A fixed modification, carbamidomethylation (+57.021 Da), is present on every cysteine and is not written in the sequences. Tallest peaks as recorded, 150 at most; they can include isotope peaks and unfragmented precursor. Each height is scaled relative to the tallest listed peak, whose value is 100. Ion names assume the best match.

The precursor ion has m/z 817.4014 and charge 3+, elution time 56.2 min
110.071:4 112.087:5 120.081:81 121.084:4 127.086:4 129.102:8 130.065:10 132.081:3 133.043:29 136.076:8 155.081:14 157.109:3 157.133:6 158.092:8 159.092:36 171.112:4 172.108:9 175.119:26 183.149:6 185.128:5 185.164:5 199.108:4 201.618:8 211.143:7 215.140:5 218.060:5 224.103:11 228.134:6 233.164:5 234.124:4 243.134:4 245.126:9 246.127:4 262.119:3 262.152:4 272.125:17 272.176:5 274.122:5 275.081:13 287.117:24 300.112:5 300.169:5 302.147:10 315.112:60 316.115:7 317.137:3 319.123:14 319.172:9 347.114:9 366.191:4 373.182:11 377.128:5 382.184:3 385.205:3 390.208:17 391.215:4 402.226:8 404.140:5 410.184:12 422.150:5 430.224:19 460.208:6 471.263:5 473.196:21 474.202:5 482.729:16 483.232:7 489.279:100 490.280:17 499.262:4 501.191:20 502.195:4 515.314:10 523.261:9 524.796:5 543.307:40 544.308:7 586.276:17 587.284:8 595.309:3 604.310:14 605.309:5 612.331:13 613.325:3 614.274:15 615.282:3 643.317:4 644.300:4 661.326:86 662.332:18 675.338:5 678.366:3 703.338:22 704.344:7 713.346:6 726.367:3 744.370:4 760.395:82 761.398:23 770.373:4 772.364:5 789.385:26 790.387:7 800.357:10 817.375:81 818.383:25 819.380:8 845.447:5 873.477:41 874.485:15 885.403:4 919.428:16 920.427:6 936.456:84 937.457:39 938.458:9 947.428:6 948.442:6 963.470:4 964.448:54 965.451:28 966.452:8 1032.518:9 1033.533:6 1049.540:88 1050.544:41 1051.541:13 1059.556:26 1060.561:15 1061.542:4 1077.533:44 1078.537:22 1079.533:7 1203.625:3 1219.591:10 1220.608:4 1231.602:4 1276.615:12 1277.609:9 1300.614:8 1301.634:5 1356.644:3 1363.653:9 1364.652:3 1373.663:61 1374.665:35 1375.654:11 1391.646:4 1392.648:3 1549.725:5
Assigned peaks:
175.12,y1
262.15,y2
319.17,y3
390.21,y4
489.28,y5
604.31,y6
661.33,y7
760.40,y8
873.48,y9
1059.56,y10
1219.59,y11
1276.62,y12
1373.66,y13
317.14,b2
430.22,b3
543.31,b4
703.34,b5
964.45,b7
482.73,b7++
1077.53,b8
1231.60,b10
1391.65,b11
157.11,y1-H2O
158.09,y1-NH3
245.13,y2-NH3
302.15,y3-NH3
373.18,y4-NH3
471.26,y5-H2O
643.32,y7-H2O
644.30,y7-NH3
1356.64,y13-NH3
300.11,b2-NH3
800.36,b6-NH3
947.43,b7-NH3
402.23,a3
515.31,a4
936.46,a7
1049.54,a8
127.09,PG-CO internal
155.08,PG internal
171.11,VA internal
183.15,LP-CO internal
211.14,LP internal
218.06,GC internal
228.13,VAG internal
234.12,NF-CO internal
246.13,CI-CO internal
262.12,NF internal
272.13,VGD internal
272.18,WL-CO internal
274.12,CI internal
275.08,CN internal
300.17,WL internal
315.11,PGC internal
404.14,GCW internal
422.15,CNF internal
501.19,PGCW internal
614.27,PGCWL internal
713.35,PGCWLV internal
112.09,imm R-NH3
120.08,imm F
133.04,imm C(cam)
159.09,imm W
121.08,imm F 13C
316.12,PGC internal 13C
391.22,y4 13C
483.23,b7++ 13C
490.28,y5 13C
502.20,PGCW internal 13C
544.31,b4 13C
605.31,y6 13C
615.28,PGCWL internal 13C
662.33,y7 13C
704.34,b5 13C
761.40,y8 13C
874.49,y9 13C
937.46,a7 13C
938.46,a7 13C2
965.45,b7 13C
966.45,b7 13C2
1050.54,a8 13C
1051.54,a8 13C2
1060.56,y10 13C
1078.54,b8 13C
1079.53,b8 13C2
1277.61,y12 13C
1374.67,y13 13C
1392.65,b11 13C
Hits:
- RCILCNFLPGCWLVGDVAGSR [confident, 99%]
Formula: C106H168N32O29S3
Mass error: +0.3 ppm
Explained intensity: 75%
Backbone bonds with an ion: 18 of 20
Observed mass: 2449.182 Da

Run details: Sample details: run type: standard. Frag. method: HCD. The peptides are synthetic standards.